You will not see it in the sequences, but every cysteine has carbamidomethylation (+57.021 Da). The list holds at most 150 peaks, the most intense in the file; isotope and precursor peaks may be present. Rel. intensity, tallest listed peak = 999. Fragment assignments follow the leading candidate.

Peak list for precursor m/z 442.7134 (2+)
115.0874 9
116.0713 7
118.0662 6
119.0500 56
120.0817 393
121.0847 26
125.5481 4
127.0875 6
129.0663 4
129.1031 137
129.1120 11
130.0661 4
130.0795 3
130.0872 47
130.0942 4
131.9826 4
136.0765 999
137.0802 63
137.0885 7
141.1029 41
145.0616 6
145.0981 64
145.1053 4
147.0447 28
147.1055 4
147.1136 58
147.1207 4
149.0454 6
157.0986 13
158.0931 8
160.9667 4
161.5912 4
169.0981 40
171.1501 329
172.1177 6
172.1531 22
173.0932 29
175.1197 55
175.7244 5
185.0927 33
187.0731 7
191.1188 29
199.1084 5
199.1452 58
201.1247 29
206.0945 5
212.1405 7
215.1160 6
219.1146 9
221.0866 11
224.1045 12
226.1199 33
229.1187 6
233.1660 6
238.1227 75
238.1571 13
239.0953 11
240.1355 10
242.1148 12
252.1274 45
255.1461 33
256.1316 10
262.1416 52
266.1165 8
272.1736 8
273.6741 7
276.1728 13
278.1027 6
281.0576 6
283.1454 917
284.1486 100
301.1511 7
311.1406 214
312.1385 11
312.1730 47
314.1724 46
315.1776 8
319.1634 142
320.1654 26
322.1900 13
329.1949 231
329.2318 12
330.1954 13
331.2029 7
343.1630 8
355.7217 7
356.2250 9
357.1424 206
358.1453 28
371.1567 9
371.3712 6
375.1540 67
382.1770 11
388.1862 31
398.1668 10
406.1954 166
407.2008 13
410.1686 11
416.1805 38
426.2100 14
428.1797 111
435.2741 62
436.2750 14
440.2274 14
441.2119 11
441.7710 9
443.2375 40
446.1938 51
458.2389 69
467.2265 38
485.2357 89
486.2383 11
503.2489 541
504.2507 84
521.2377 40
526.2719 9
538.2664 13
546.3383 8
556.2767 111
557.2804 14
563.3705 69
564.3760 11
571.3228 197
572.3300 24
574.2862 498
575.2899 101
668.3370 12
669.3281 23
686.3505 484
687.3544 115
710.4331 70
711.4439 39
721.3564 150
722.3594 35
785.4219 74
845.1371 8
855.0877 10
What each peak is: 147.1136 y1+; 262.1416 y2+; 319.1634 y3+; 406.1954 y4+; 503.2489 y5+; 252.1274 y5++; 574.2862 y6+; 721.3564 y7+; 311.1406 b2+; 382.1770 b3+; 129.1031 y1-H2O+; 130.0872 y1-NH3+; 301.1511 y3-H2O+; 388.1862 y4-H2O+; 485.2357 y5-H2O+; 556.2767 y6-H2O+; 283.1454 a2+; 141.1029 internal AP-CO; 145.0616 internal SG; 157.0986 internal PS-CO; 169.0981 internal AP; 185.0927 internal PS; 191.1188 internal FA-CO; 219.1146 internal FA; 224.1045 internal PSG-H2O; 242.1148 internal PSG; 256.1316 internal APS; 357.1424 internal PSGD; 120.0817 Imm-F; 136.0765 Imm-Y; 121.0847 Imm-F M+1; 137.0802 Imm-Y M+1; 284.1486 a2+ M+1; 320.1654 y3+ M+1; 358.1453 internal PSGD M+1; 407.2008 y4+ M+1; 486.2383 y5-H2O+ M+1; 504.2507 y5+ M+1; 557.2804 y6-H2O+ M+1; 575.2899 y6+ M+1; 722.3594 y7+ M+1
Best match: YFAPSGDK (confident, 99%)
Calculated mass: 883.4076 Da | Error: +5.3 ppm | Intensity explained: 63% | Bonds covered: 7 of 7 | Order not fixed by the main ion series: none

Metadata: The sample is from Homo sapiens. Precursors were fragmented using HCD.